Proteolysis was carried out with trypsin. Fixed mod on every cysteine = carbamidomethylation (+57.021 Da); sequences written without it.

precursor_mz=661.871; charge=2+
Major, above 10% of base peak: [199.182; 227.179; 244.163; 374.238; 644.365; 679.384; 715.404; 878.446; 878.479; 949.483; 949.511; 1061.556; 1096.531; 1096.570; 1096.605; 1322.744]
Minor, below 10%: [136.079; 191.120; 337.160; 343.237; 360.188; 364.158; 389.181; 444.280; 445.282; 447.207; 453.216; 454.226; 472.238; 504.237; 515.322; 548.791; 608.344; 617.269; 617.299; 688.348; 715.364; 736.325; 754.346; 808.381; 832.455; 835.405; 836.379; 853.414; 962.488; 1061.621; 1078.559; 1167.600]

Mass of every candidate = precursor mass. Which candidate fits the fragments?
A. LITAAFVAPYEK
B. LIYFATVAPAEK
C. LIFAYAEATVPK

C, sequence LIFAYAEATVPK. How many b and y ions match? 3 for A, 5 for B and 15 for C.

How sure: 99%
Assigned peaks: 244.163 [y2], 343.237 [y3], 444.280 [y4], 515.322 [y5], 644.365 [y6], 715.404 [y7], 878.446 [y8], 949.511 [y9], 1096.570 [y10], 548.791 [y10^2], 227.179 [b2], 374.238 [b3], 445.282 [b4], 608.344 [b5], 679.384 [b6], 1078.559 [y10-H2O], 962.488 [b9-H2O], 1061.556 [b10-H2O], 199.182 [a2], 1322.744 [precursor], 453.216 [internal FAYA], 136.079 [imm(Y)]